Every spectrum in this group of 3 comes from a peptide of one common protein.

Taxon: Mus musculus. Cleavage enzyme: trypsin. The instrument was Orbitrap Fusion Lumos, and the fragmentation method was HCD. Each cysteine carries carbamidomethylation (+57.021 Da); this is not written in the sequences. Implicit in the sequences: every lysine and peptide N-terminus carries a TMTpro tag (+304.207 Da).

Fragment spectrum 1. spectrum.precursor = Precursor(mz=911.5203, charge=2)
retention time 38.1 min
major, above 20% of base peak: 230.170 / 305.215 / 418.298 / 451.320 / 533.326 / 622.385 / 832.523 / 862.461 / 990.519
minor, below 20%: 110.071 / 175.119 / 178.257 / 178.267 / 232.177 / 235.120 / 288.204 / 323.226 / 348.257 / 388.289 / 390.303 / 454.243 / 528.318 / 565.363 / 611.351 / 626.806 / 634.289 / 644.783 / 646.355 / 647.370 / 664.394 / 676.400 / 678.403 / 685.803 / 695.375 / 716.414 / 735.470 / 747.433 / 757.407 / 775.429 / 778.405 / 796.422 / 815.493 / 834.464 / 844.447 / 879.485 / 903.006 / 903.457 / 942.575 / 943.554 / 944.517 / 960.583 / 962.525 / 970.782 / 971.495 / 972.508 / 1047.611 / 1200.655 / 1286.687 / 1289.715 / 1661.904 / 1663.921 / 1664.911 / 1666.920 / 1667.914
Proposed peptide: IDNQSQPLGNK (confidence 99%)
Annotated peaks: tag ion (305.215) | a1 (390.303) | b1 (418.298) | y1 (451.320) | b2 (533.326) | y2 (565.363) | y3 (622.385) | b3 (647.370) | y4 (735.470) | a4 (747.433) | b4 (775.429) | y5-NH3 (815.493) | y5 (832.523) | a5 (834.464) | b5-H2O (844.447) | b5 (862.461) | parent-NH3++ (903.006) | y6-NH3 (943.554) | y6 (960.583) | a6 (962.525) | b6-H2O (972.508) | b6 (990.519) | y7 (1047.611) | b8 (1200.655) | y9 (1289.715)

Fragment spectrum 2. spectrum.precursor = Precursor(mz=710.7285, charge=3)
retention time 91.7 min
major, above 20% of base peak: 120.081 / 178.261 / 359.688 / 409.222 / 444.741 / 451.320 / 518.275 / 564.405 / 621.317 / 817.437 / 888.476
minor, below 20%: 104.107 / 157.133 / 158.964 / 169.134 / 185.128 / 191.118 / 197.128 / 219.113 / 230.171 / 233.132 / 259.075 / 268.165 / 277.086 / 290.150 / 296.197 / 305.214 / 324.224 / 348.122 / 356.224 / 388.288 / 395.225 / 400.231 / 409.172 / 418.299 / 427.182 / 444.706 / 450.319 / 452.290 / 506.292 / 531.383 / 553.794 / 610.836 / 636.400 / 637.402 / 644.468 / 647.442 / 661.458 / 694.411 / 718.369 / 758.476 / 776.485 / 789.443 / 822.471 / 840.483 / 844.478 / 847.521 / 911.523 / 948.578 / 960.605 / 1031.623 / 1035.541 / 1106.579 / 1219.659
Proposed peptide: SNDPVAFALAEM[+15.9949]LK (confidence 99%)
Annotated peaks: imm F (120.081) | int. AL-CO (157.133) | int. PV-CO (169.134) | int. AL (185.128) | int. AF-CO (191.118) | int. PV (197.128) | int. AF (219.113) | int. EM[+15.9949]-H2O (259.075) | int. PVA (268.165) | int. EM[+15.9949] (277.086) | int. AFA (290.150) | tag ion (305.214) | y3-CH4SO++ (324.224) | int. AEM[+15.9949] (348.122) | y3++ (356.224) | y1 (451.320) | b2 (506.292) | y2 (564.405) | b3 (621.317) | y3-CH4SO (647.442) | y3-NH3 (694.411) | b4 (718.369) | y4-CH4SO (776.485) | a5 (789.443) | b5 (817.437) | y4-H2O (822.471) | y4 (840.483) | y5-CH4SO (847.521) | b6 (888.476) | y5 (911.523) | y6-CH4SO (960.605) | b7 (1035.541) | b8 (1106.579) | b9 (1219.659)

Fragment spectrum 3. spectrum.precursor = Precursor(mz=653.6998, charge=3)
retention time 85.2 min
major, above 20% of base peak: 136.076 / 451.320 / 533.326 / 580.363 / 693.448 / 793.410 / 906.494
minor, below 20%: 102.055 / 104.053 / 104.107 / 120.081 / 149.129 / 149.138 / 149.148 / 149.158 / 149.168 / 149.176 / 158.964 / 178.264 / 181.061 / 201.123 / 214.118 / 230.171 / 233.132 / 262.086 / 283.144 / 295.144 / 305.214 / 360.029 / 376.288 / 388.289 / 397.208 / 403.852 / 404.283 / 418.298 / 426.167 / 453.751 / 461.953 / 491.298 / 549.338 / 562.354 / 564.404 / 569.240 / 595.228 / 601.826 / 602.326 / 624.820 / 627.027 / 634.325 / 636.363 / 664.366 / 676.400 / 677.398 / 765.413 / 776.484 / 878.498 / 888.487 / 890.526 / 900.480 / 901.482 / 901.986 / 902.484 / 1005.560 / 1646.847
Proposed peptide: VEMEIVNM[+15.9949]LEK (confidence 99%)
Annotated peaks: imm E (102.055) | imm M (104.053) | int. VN (214.118) | int. NM[+15.9949] (262.086) | tag ion (305.214) | a1 (376.288) | b1 (404.283) | y1 (451.320) | b2 (533.326) | y2-H2O (562.354) | y2 (580.363) | b3 (664.366) | y3 (693.448) | a4 (765.413) | y4-CH4SO (776.484) | b4 (793.410) | a5 (878.498) | b5-H2O (888.487) | y5-CH4SO (890.526) | b5 (906.494) | b6 (1005.560)

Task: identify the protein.
Tropomodulin-1 (Tmod1, P49813).

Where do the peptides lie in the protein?
SNDPVAFALAEMLK (236-249), IDNQSQPLGNK (287-297), VEMEIVNMLEK (298-308).

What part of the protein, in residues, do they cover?
Coverage = 36/359 residues = 10%.